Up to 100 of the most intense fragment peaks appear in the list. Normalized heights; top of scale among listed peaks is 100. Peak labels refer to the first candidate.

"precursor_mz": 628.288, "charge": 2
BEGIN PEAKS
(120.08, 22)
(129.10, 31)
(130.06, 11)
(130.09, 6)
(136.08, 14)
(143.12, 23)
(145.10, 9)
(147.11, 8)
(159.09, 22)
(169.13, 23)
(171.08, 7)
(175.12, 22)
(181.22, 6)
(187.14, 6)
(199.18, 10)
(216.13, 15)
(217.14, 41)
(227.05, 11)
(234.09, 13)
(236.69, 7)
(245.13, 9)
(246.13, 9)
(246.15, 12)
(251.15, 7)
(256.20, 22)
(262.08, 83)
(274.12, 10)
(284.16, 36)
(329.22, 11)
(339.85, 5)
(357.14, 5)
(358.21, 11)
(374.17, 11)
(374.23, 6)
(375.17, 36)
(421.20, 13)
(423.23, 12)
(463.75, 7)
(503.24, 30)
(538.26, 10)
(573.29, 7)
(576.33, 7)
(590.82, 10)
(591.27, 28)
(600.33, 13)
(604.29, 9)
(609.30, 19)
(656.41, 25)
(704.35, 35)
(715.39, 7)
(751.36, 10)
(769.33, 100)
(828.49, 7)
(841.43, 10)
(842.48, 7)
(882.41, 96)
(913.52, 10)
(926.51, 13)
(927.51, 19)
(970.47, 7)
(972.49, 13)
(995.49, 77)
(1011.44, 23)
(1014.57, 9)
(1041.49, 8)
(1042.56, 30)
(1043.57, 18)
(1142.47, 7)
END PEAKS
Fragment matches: 120.08 imm(F), 129.10 y_1-H2O, 130.09 y_1-NH3, 147.11 y_1, 217.14 a_2, 245.13 b_2, 374.17 b_3, 503.24 y_5, 604.29 y_6, 751.36 y_7, 882.41 y_8, 1011.44 y_9, 1142.47 y_10
Peptide: IMEMFTPSGDK (99%)
Modifications: none | Theoretical neutral mass: 1254.5624 Da | Intensity explained: 24% | Cleavages seen: 7 of 10 | From protein: PAT complex subunit CCDC47 (ccdc-47, Q23382) | Residues: 202-212 | Taxon: Caenorhabditis elegans | Precursor neutral mass: 1254.561 Da | Residues the ladder does not order: P7-D10

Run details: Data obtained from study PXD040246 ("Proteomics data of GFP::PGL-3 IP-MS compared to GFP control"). Sample origin: Caenorhabditis elegans. Recorded for this sample: material: embryos; treatment: heat stress (26 °C); extract: GFP-Trap immunoprecipitation. Digestion: trypsin. How were the spectra acquired? On Orbitrap Exploris 480, using HCD.